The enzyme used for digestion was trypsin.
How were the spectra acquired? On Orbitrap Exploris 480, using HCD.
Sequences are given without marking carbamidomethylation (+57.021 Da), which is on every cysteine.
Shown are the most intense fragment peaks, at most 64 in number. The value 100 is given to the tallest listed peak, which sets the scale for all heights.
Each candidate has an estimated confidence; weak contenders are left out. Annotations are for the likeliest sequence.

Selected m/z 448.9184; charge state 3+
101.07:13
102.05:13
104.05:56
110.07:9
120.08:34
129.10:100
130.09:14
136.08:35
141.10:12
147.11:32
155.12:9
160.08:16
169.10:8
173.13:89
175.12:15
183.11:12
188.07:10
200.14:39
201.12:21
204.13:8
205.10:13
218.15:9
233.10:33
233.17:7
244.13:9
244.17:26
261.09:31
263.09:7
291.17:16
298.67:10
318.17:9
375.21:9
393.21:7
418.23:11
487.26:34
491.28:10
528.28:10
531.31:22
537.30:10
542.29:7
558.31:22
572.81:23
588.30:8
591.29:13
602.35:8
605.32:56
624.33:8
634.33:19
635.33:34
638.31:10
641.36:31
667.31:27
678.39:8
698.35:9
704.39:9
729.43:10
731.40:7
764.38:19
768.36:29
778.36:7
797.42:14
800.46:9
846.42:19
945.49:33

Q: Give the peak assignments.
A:
m/z 147.11: y1 +K
m/z 531.31: y5
m/z 602.35: y6 +A
m/z 731.40: y7 +E
m/z 846.42: y8 +D
m/z 945.49: y9 +V
m/z 537.30: y10²⁺ +K
m/z 572.81: y11²⁺ +A
m/z 201.12: b2 +TV
m/z 129.10: y1-H2O
m/z 130.09: y1-NH3
m/z 183.11: b2-H2O
m/z 298.67: b6-H2O²⁺
m/z 173.13: a2
m/z 244.17: a3
m/z 102.05: immonium E

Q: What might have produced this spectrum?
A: TVAKVDEAAEALK 98%
Further peaks fit a co-eluting peptide: VKDANLVNSLSGK (3+, m/z 448.92): y2 204.13, y3 291.17, y5 491.28, b5 528.28, y6 605.32, b6 641.36, y7 704.39